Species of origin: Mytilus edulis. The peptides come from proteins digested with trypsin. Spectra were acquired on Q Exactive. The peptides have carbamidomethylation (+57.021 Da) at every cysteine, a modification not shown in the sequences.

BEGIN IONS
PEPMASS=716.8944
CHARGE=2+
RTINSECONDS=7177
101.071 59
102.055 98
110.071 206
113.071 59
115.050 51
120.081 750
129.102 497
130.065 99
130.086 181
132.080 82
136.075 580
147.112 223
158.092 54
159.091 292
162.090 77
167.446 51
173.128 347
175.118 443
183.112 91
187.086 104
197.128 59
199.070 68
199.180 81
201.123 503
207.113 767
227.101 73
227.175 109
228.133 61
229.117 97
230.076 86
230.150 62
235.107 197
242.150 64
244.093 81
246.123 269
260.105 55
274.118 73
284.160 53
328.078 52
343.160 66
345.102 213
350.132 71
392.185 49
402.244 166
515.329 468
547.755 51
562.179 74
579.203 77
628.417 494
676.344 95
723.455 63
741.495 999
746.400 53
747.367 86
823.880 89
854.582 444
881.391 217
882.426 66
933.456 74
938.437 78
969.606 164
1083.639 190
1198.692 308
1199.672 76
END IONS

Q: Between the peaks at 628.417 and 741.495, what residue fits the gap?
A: With a residue mass of 113.084, leucine or isoleucine (L/I) matches the gap of 113.078.

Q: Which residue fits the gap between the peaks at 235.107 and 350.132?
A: The difference is 115.025, which corresponds to aspartate (D), residue mass 115.027.

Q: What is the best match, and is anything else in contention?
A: SFDNDILILQVR 99%

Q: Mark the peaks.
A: 101.07 is imm Q, 120.08 is imm F, 158.09 is y1-NH3, 175.12 is y1, 199.18 is int. IL-CO, 201.12 is int. DI-CO, 207.11 is a2, 227.18 is int. IL, 228.13 is int. QV, 229.12 is int. DI, 230.08 is int. DN, 235.11 is b2, 242.15 is int. LQ, 343.16 is int. NDI, 345.10 is int. DND, 350.13 is b3, 402.24 is y3, 515.33 is y4, 562.18 is b5-NH3, 579.20 is b5, 628.42 is y5, 741.50 is y6, 854.58 is y7, 969.61 is y8, 1083.64 is y9